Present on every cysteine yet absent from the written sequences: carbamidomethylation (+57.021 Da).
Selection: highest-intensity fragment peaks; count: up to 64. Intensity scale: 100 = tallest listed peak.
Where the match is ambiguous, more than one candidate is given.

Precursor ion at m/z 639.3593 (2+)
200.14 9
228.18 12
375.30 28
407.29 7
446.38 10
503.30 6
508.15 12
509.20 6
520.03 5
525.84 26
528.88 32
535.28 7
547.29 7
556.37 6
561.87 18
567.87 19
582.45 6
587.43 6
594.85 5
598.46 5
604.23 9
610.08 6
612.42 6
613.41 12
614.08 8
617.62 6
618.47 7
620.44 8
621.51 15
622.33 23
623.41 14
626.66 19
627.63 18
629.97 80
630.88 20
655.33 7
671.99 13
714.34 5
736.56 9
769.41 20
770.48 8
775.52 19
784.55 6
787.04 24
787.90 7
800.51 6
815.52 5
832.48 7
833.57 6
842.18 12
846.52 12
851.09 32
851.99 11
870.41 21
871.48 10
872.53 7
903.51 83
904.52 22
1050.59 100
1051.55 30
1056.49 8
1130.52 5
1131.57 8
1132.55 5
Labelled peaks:
  446.38 y4
  547.29 y5
  775.52 y7
  846.52 y8
  903.51 y9
  1050.59 y10
  525.84 y10^2+
  582.45 y11^2+
  228.18 b2
  375.30 b3
  503.30 b5
  618.47 b6
  832.48 b8
  1131.57 b11
  714.34 b7-17
  815.52 b8-17
  200.14 a2
  629.97 precursor-18^2+
  904.52 y9 iso1
  1051.55 y10 iso1
  1132.55 b11 iso1
Possible peptides:
* NLFGADLTTVVK (secure)
PTMs: none
Elemental formula: C58H96N14O18
Mass error: +1.1 ppm
Intensity explained: 49%
Bonds covered: 9 of 11
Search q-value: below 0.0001
Residues whose order the peaks leave open: T9-V11

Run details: The analysed material came from Magallana gigas. Experimental condition: material: gill mitochondria; extract: phosphoprotein-enriched mitochondrial proteins. Cleavage enzyme: trypsin. Fragment m/z values are accurate only to about 0.5.